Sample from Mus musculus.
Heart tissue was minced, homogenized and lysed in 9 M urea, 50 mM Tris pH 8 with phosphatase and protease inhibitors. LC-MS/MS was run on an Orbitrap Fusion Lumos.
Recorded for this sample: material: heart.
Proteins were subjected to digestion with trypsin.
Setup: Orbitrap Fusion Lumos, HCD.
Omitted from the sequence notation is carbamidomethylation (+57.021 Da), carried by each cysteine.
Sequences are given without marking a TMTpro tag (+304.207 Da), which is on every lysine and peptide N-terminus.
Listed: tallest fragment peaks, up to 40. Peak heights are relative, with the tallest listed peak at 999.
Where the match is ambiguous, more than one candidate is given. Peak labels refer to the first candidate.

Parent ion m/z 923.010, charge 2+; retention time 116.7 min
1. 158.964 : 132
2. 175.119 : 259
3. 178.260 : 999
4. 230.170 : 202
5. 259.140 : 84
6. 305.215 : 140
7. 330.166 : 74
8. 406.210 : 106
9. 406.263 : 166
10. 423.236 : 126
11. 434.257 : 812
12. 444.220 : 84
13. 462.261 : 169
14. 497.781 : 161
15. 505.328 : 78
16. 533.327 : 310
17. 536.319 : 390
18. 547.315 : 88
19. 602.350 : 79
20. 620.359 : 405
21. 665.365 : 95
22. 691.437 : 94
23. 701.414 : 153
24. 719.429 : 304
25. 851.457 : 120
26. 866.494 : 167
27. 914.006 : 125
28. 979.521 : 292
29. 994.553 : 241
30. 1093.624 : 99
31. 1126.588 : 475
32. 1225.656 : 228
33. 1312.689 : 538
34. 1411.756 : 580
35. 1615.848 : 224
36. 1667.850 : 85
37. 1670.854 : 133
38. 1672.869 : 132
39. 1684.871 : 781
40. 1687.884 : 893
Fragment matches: 175.119 y1 +R | 423.236 y3 +FT | 536.319 y4 +L | 665.365 y5 +E | 851.457 y7 +VS | 979.521 y9 +GA | 1126.588 y10 +F | 1225.656 y11 +V | 1312.689 y12 +S | 1411.756 y13 +V | 434.257 b1 +E | 533.327 b2 +V | 620.359 b3 +S | 719.429 b4 +V | 866.494 b5 +F | 994.553 b7 +GA | 1093.624 b8 +V | 259.140 y2-NH3 | 406.210 y3-NH3 | 602.350 b3-H2O | 701.414 b4-H2O | 406.263 a1 | 505.328 a2 | 914.006 precursor-H2O++ | 330.166 internal SEL | 305.215 cleaved tag
Peptide: EVSVFGAVSELFTR (prob. 99%)
Mods: only the fixed ones | Formula: C78[13C]7H134N18[15N]2O25 | Calculated monoisotopic mass: 1844.0005 Da | Backbone bonds with an ion: 11 of 13 | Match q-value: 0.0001 | From protein: Hydroxymethylglutaryl-CoA lyase, mitochondrial (Hmgcl, P38060) | Protein's organism: Mus musculus | Stretches of unproven order: G6-A7, F12-T13